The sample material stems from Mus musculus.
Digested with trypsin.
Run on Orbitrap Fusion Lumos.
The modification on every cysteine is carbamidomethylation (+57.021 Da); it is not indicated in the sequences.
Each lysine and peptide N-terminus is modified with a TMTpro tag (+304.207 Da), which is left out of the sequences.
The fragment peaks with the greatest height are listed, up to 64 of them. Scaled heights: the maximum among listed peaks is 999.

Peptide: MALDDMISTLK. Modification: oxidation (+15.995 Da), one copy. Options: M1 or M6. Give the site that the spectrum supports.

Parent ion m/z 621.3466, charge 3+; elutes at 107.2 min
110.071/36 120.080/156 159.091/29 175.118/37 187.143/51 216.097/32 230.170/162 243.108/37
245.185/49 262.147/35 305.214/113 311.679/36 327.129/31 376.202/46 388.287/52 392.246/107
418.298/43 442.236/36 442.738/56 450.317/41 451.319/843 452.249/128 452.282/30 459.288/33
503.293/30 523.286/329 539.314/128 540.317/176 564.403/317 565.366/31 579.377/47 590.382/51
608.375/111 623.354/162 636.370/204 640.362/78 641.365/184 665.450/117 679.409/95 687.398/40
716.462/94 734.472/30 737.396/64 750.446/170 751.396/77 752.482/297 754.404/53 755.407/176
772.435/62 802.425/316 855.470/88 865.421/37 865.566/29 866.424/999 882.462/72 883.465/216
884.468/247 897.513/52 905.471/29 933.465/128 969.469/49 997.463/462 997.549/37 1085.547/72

Agreement with b2 at 523.286, b3 at 636.370 and b5 at 866.424 is found for M1 but not for M6. The modification is placed on M1, which gives M(+15.99)ALDDMISTLK.

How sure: 0.99
Explained peaks: 451.32 = y1, 564.40 = y2, 665.45 = y3, 752.48 = y4, 865.57 = y5, 452.25 = b1, 523.29 = b2, 636.37 = b3, 751.40 = b4, 866.42 = b5, 997.46 = b6, 734.47 = y4-H2O, 459.29 = b2-CH4SO, 687.40 = b4-CH4SO, 802.43 = b5-CH4SO, 933.47 = b6-CH4SO, 608.38 = a3, 969.47 = a6, 305.21 = intact tag